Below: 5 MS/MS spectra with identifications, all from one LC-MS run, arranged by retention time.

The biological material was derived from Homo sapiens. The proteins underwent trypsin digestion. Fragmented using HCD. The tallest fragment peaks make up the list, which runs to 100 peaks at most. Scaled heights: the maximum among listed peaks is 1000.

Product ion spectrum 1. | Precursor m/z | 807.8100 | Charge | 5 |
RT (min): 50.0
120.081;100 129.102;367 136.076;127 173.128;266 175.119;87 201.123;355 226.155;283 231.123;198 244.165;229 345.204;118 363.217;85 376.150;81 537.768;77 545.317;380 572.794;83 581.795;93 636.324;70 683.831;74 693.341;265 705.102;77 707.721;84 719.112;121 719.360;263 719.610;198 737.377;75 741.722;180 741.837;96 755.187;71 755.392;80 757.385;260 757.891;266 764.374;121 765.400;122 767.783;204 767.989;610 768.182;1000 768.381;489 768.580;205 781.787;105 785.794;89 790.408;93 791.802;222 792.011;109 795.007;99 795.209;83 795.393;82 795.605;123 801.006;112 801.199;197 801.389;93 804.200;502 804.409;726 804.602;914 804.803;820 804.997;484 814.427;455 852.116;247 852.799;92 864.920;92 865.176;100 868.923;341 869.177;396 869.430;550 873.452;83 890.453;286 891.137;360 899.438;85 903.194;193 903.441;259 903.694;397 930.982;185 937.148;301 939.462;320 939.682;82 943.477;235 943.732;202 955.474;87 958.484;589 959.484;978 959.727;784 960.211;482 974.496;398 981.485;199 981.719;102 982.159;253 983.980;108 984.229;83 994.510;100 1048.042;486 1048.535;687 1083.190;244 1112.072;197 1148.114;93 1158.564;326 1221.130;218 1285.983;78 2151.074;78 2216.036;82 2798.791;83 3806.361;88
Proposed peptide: LSPKHPESNTAGM(ox)DIFAKFSAYIKNSRPEANEALER
Reliability: good
Assignments: y1 = 175.119; y11++ = 636.324; y12++ = 693.341; y13++ = 757.385; y16++ = 930.982; y17++ = 974.496; y18++ = 1048.042; y19++ = 1112.072; y19+++ = 741.722; y20+++ = 765.400; y21++ = 1221.130; y21+++ = 814.427; y22+++ = 852.116; y23+++ = 890.453; y24+++ = 939.462; y25+++ = 958.484; y26+++ = 982.159; y34^5 = 767.783; b2 = 201.123; b11++ = 581.795; b13++ = 683.831; b5-H2O = 545.317; b10-NH3++ = 537.768; b11-H2O++ = 572.794; a2 = 173.128; parent-CH4SO^5 = 795.007; parent-H2O^5 = 804.200; parent-NH3^5 = 804.409; immonium F = 120.081; immonium Y = 136.076; y13++ iso1 = 757.891; y34^5 iso1 = 767.989; parent-CH4SO^5 iso1 = 795.209; y18++ iso1 = 1048.535

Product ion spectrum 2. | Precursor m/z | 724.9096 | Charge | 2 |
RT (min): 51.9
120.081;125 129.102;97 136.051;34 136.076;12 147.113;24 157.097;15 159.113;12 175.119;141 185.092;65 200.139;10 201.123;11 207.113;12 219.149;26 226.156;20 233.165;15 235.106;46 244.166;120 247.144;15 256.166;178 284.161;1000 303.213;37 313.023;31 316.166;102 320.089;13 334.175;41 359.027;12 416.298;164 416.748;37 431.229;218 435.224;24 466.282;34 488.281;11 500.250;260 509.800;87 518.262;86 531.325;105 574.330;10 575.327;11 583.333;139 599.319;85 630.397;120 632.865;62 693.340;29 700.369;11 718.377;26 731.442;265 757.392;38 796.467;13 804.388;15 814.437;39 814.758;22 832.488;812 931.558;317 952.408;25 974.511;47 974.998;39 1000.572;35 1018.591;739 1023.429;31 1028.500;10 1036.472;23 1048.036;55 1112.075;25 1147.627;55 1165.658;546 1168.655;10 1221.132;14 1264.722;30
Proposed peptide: GVVFN(deam)VTTVDLKR
Reliability: firm
Assignments: y1 = 175.119; y2 = 303.213; y3 = 416.298; y4 = 531.325; y5 = 630.397; y6 = 731.442; y7 = 832.488; y7++ = 416.748; y8 = 931.558; y8++ = 466.282; b2 = 157.097; b3 = 256.166; b5 = 518.262; b7 = 718.377; b5-H2O = 500.250; b6-H2O = 599.319; b7-H2O = 700.369; a2 = 129.102; int(VT) = 201.123; int(VF-CO) = 219.149; int(VF) = 247.144; immonium F = 120.081

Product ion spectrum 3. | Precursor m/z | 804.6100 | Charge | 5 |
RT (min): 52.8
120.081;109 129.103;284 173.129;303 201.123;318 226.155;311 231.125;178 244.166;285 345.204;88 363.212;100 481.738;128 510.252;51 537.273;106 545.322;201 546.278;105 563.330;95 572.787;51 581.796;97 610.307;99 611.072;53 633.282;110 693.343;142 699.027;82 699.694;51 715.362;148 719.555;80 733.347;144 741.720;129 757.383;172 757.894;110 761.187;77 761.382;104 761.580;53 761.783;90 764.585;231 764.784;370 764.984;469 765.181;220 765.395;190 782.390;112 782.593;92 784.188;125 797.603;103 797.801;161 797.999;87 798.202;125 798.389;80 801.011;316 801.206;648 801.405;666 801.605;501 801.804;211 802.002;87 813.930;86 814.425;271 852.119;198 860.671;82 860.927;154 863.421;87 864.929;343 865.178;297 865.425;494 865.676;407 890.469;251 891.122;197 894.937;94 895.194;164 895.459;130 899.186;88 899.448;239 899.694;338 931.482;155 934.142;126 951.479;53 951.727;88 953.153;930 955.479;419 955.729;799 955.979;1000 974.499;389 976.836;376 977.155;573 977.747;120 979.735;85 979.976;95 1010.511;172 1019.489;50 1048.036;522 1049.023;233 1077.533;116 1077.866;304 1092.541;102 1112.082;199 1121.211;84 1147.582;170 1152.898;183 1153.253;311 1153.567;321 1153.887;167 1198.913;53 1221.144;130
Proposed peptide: LSPKHPESNTAGMDIFAKFSAYIKNSRPEANEALER
Reliability: firm
Assignments: y12++ = 693.343; y13++ = 757.383; y14++ = 813.930; y15++ = 895.459; y17++ = 974.499; y18++ = 1048.036; y18+++ = 699.027; y19++ = 1112.082; y19+++ = 741.720; y20+++ = 765.395; y21++ = 1221.144; y21+++ = 814.425; y22+++ = 852.119; y23+++ = 890.469; y24+++ = 934.142; y25+++ = 953.153; y26+++ = 976.836; y27+++ = 1010.511; y29+++ = 1077.533; y31+++ = 1152.898; y34^5 = 764.585; b2 = 201.123; b5 = 563.330; b10++ = 546.278; b11++ = 581.796; b12++ = 610.307; b14++ = 733.347; b16++ = 863.421; b22+++ = 798.389; b5-H2O = 545.322; b10-H2O++ = 537.273; b11-H2O++ = 572.787; a2 = 173.129; parent-H2O^5 = 801.011; parent-NH3^5 = 801.206; int(PKH) = 363.212; immonium F = 120.081; y34^5 iso1 = 764.784; y34^5 iso2 = 764.984; y34^5 iso3 = 765.181; parent-NH3^5 iso1 = 801.405; parent-NH3^5 iso2 = 801.605; parent-NH3^5 iso3 = 801.804; y29+++ iso1 = 1077.866

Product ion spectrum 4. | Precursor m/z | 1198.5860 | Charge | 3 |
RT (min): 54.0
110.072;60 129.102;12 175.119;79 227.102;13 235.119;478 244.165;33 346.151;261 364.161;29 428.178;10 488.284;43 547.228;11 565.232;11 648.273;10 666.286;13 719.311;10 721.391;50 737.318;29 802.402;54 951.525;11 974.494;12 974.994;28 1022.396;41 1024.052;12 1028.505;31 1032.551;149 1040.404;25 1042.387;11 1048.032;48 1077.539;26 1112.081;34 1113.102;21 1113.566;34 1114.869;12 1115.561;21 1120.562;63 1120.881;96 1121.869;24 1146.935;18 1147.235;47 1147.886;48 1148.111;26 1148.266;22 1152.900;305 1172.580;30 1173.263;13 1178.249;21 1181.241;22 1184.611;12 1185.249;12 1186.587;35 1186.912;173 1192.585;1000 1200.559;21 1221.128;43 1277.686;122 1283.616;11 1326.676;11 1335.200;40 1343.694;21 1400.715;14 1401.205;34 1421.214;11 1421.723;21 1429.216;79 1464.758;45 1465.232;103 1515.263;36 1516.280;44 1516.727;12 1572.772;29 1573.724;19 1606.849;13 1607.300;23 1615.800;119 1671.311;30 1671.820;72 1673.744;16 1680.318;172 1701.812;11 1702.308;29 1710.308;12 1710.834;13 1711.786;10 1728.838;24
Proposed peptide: HPESNTAGMDIFAKFSAYIKNSRPEANEALER
Reliability: firm
Assignments: y1 = 175.119; y4 = 488.284; y7 = 802.402; y9 = 1028.505; y10 = 1184.611; y17++ = 974.494; y18++ = 1048.032; y19++ = 1112.081; y21++ = 1221.128; y22++ = 1277.686; y23++ = 1335.200; y24++ = 1400.715; y25++ = 1429.216; y26++ = 1464.758; y27++ = 1515.263; y29++ = 1615.800; y29+++ = 1077.539; y30++ = 1680.318; y31++ = 1728.838; y31+++ = 1152.900; b2 = 235.119; b3 = 364.161; b5 = 565.232; b6 = 666.286; b7 = 737.318; b10 = 1040.404; b23++ = 1283.616; b31++ = 1710.308; y23-NH3++ = 1326.676; y29-NH3++ = 1607.300; y30-H2O++ = 1671.311; y30-NH3++ = 1671.820; b3-H2O = 346.151; b5-H2O = 547.228; b6-H2O = 648.273; b7-H2O = 719.311; b10-H2O = 1022.396; b31-NH3++ = 1701.812; parent-H2O+++ = 1192.585; int(PE) = 227.102; int(PESN) = 428.178; immonium H = 110.072; y17++ iso1 = 974.994; y24++ iso1 = 1401.205; b31-NH3++ iso1 = 1702.308

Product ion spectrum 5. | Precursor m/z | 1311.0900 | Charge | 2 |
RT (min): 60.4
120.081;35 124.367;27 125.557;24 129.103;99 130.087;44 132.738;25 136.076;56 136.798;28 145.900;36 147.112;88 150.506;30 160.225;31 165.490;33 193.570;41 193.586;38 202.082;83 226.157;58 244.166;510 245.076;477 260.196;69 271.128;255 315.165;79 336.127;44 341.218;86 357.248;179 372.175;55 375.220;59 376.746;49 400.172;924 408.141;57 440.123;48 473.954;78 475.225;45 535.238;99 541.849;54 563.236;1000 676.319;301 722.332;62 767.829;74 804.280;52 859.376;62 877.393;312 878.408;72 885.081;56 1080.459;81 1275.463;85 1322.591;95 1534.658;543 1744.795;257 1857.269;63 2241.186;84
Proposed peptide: (ac)-LDEYLNSPLPDEIDENSMEDIK
Reliability: firm
Assignments: y1 = 147.112; y2 = 260.196; y3 = 375.220; y6 = 722.332; y9 = 1080.459; y11 = 1322.591; y13 = 1534.658; y13++ = 767.829; y15 = 1744.795; b2 = 271.128; b3 = 400.172; b4 = 563.236; b5 = 676.319; b7 = 877.393; y1-H2O = 129.103; y1-NH3 = 130.087; b7-H2O = 859.376; a3 = 372.175; a4 = 535.238; int(NS) = 202.082; int(DE) = 245.076; int(LNS) = 315.165; int(DEY) = 408.141; immonium Y = 136.076